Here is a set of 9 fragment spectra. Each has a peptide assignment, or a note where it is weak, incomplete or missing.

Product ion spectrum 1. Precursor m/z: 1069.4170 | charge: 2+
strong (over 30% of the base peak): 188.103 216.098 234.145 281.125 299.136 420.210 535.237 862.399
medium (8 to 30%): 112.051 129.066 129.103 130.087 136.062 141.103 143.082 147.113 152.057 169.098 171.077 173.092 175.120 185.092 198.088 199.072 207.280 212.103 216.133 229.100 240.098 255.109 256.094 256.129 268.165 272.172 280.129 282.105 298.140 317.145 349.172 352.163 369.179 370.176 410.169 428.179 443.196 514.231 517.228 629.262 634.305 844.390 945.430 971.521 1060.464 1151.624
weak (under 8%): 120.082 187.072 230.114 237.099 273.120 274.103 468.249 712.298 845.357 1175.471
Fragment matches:
147.113 → y1+ +K
234.145 → y2+ +S
349.172 → y3+ +D
420.210 → y4+ +A
535.237 → y5+ +D
634.305 → y6+ +V
862.399 → y8+ +PM
216.098 → b2+ +NT
317.145 → b3+ +T
129.103 → y1-H2O+
130.087 → y1-NH3+
216.133 → y2-H2O+
517.228 → y5-H2O+
844.390 → y8-H2O+
945.430 → y9-H3PO4+
1060.464 → y10-H3PO4+
198.088 → b2-H2O+
199.072 → b2-NH3+
299.136 → b3-H2O+
370.176 → b4-H2O+
428.179 → b5-NH3+
514.231 → b6-H2O+
188.103 → a2+
129.066 → int AG
173.092 → int TA
187.072 → int EG
212.103 → int TAG-H2O
229.100 → int PM
230.114 → int TAG
256.094 → int GSE-H2O
274.103 → int GSE
443.196 → int PMVD
629.262 → int PMVDAD
120.082 → F immonium
Proposed sequence: NTTAGSEGFDDT(ph)PMVDADSK 0.98

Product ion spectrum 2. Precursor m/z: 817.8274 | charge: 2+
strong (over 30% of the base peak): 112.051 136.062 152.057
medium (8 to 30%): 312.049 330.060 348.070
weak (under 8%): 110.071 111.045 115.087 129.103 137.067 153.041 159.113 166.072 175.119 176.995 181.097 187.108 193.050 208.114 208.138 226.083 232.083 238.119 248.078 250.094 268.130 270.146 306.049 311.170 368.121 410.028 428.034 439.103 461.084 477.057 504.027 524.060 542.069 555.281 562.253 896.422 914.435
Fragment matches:
175.119 → y1+ +R
562.253 → y5+
187.108 → b2+ +SV
368.121 → b3+ +T(ph)
914.435 → y9-H3PO4+
270.146 → b3-H3PO4+
159.113 → a2+
Proposed sequence: SVT(ph)PSAPSS(ph)VTNGDR 0.40; else SVT(ph)PSAPS(ph)SVTNGDR 0.20; else S(ph)VTPSAPSS(ph)VTNGDR 0.10; else SVT(ph)PS(ph)APSSVTNGDR 0.05
These differ only in where the modification sits.

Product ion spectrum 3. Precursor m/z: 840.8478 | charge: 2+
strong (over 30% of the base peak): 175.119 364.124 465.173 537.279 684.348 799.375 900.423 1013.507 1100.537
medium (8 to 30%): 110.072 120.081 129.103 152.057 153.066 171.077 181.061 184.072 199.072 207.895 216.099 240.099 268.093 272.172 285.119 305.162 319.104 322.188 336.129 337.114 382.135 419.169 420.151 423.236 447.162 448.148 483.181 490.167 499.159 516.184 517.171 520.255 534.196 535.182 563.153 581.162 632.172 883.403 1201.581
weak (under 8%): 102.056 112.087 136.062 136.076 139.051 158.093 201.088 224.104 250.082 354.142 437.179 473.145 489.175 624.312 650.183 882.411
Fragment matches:
175.119 → y1+ +R
322.188 → y2+ +F
423.236 → y3+ +T
537.279 → y4+ +N
684.348 → y5+ +F
799.375 → y6+ +D
900.423 → y7+ +T
1013.507 → y8+ +L
1100.537 → y9+ +S
1201.581 → y10+ +T
199.072 → b2+ +(pyro)-QS
581.162 → b5+ +S(ph)NT
158.093 → y1-NH3+
305.162 → y2-NH3+
520.255 → y4-NH3+
882.411 → y7-H2O+
883.403 → y7-NH3+
181.061 → b2-H2O+
268.093 → b3-H3PO4+
382.135 → b4-H3PO4+
483.181 → b5-H3PO4+
563.153 → b5-H2O+
650.183 → b6-H2O+
171.077 → a2+
216.099 → int NT
112.087 → R-NH3 immonium
120.081 → F immonium
Proposed sequence: (pyro)-QSS(ph)NTSLTDFNTFR 0.90; else (pyro)-QS(ph)SNTSLTDFNTFR 0.10
These differ only in where the modification sits.

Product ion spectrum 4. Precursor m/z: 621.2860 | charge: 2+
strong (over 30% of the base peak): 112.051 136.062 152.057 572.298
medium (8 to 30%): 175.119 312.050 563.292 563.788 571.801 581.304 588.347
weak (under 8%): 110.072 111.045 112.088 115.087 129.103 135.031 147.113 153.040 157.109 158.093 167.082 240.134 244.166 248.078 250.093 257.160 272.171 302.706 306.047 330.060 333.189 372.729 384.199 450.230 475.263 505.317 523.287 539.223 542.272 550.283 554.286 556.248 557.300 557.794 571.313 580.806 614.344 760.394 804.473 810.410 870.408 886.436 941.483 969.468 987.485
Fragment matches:
175.119 → y1+ +R
475.263 → y5+
588.347 → y6+ +L
760.394 → y8+ +GD
157.109 → y1-H2O+
158.093 → y1-NH3+
257.160 → y2-NH3+
571.313 → y6-NH3+
886.436 → y10-H2O+
987.485 → y11-H3PO4+
384.199 → b4-H3PO4+
556.248 → b6-H3PO4+
870.408 → b10-H3PO4+
969.468 → b11-H3PO4+
572.298 → precursor-H3PO4++
112.088 → R-NH3 immonium
Proposed sequence: RT(ph)GSGDLSGGVR 0.65; else RTGS(ph)GDLSGGVR 0.35
These differ only in where the modification sits.

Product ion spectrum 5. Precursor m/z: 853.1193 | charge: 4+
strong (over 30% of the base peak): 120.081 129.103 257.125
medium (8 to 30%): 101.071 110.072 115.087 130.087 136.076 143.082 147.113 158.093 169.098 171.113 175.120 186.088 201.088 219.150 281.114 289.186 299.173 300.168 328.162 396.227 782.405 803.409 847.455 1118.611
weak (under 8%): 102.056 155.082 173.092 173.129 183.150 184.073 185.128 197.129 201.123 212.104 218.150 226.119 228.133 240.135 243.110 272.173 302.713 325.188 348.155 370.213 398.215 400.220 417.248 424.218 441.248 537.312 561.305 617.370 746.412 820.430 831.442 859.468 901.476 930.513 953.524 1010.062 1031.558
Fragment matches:
175.120 → y1+ +R
561.305 → y5+
859.468 → y8+ +ANI
930.513 → y9+ +A
1031.558 → y10+ +T
901.476 → y16++
201.088 → b2+ +EA
348.155 → b3+ +F
158.093 → y1-NH3+
102.056 → a1+
173.092 → a2+
257.125 → int AAN
299.173 → int ANI
370.213 → int AANI
120.081 → F immonium
Proposed sequence: EAFVFS(ph)DDEDDEEDREEKLTAANIEGLSR 0.90

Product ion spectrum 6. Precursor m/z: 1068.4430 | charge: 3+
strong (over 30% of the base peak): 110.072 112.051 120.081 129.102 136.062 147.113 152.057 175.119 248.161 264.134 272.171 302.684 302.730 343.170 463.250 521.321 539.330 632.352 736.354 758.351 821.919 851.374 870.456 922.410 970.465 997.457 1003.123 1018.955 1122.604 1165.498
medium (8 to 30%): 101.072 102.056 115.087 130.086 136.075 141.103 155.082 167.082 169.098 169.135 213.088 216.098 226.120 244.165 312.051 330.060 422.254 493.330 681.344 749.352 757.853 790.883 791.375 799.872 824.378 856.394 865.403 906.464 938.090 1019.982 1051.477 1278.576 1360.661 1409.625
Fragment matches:
147.113 → y1+ +K
248.161 → y2+ +T
463.250 → y4+ +SQ
736.354 → y7+ +GSE
851.374 → y8+ +D
922.410 → y9+ +A
1165.498 → y11+ +NE
1278.576 → y12+ +I
1409.625 → y13+ +M
824.378 → y15++ +HT
129.102 → y1-H2O+
130.086 → y1-NH3+
422.254 → b4-H3PO4+
521.321 → b5-H3PO4+
169.135 → a2+
101.072 → Q immonium
102.056 → E immonium
110.072 → H immonium
Proposed sequence: VPS(ph)RVPSS(ph)VGEEGDHTMINEADGSESQTK 0.30; else VPS(ph)RVPS(ph)SVGEEGDHTMINEADGSESQTK 0.25; else VPSRVPS(ph)S(ph)VGEEGDHTMINEADGSESQTK 0.15; else VPS(ph)RVPSSVGEEGDHT(ph)MINEADGSESQTK 0.05
These differ only in where the modification sits.

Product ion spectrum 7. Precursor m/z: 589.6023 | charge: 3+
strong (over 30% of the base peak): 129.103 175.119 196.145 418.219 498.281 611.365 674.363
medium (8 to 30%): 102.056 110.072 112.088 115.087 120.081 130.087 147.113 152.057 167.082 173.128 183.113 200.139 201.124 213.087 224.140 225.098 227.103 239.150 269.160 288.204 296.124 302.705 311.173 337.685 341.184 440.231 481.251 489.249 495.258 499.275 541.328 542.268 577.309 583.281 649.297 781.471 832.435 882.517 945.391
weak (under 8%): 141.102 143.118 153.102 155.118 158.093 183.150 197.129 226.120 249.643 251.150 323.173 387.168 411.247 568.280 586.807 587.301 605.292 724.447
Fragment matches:
175.119 → y1+ +R
411.247 → y3+ +HV
498.281 → y4+ +S
249.643 → y4++
611.365 → y5+ +I
724.447 → y6+ +L
781.471 → y7+ +G
882.517 → y8+ +T
158.093 → y1-NH3+
481.251 → y4-NH3+
945.391 → b9-H3PO4+
102.056 → E immonium
110.072 → H immonium
112.088 → R-NH3 immonium
Proposed sequence: RC(cam)SGQS(ph)ETGLISHVR 0.55; else RC(cam)S(ph)GQSETGLISHVR 0.40
These differ only in where the modification sits.

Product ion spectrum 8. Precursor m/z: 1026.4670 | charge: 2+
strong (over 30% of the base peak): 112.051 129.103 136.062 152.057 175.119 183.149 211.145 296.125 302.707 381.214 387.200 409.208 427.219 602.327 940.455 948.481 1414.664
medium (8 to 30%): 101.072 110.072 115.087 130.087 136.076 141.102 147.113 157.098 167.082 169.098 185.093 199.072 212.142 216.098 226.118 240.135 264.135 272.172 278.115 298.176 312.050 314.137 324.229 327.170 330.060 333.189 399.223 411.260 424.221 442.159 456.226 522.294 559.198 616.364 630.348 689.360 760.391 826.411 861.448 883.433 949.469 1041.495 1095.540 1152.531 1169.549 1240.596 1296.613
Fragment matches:
175.119 → y1+ +R
387.200 → y3+ +PD
314.137 → b3+ +ESP
427.219 → b4+ +I
456.226 → y4-H3PO4+
826.411 → y8-H3PO4+
883.433 → y9-H3PO4+
940.455 → y10-H3PO4+
1041.495 → y11-H3PO4+
1169.549 → y12-H3PO4+
1240.596 → y13-H3PO4+
1414.664 → y15-H3PO4+
199.072 → b2-H2O+
296.125 → b3-H2O+
409.208 → b4-H2O+
522.294 → b5-H2O+
399.223 → a4+
216.098 → int TGG
298.176 → int SPI
324.229 → int PII
411.260 → int SPII
101.072 → Q immonium
Proposed sequence: ESPIISSAQTGGPSSVS(ph)PDR 0.95

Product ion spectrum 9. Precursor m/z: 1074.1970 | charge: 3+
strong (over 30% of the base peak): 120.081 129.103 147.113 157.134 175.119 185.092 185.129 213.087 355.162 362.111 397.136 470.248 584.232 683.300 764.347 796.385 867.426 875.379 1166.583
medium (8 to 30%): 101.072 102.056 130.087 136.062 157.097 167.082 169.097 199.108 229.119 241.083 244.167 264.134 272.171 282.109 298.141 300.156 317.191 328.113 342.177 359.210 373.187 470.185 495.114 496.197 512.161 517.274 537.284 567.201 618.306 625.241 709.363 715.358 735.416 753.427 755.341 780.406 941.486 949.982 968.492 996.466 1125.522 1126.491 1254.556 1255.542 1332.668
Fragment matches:
175.119 → y1+ +R
537.284 → y4+ +SFQ
709.363 → y6+ +TA
780.406 → y7+ +A
867.426 → y8+ +S
968.492 → y9+ +T
1166.583 → y11+ +PT
764.347 → y14++ +PPS(ph)
157.097 → b2+ +GV
753.427 → b8+
618.306 → y12-H3PO4++
1332.668 → y13-H3PO4+
715.358 → y14-H3PO4++
755.341 → y14-H2O++
949.982 → y18-H3PO4++
735.416 → b8-H2O+
129.103 → a2+
300.156 → int PTT
362.111 → int PPS(ph)
373.187 → int PFQ
101.072 → Q immonium
120.081 → F immonium
Proposed sequence: GVGIQQGLPSSISPPFQPPS(ph)PTTSATASFQR 0.90

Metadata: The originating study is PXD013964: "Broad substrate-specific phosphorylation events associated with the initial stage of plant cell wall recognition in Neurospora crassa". Origin (species): Neurospora crassa. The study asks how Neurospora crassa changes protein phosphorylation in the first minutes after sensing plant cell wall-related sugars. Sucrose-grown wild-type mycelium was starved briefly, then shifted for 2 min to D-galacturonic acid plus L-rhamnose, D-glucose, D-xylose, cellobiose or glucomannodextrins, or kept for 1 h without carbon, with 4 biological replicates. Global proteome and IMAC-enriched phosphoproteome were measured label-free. The digesting enzyme was trypsin. The instrument in this experiment was Q Exactive.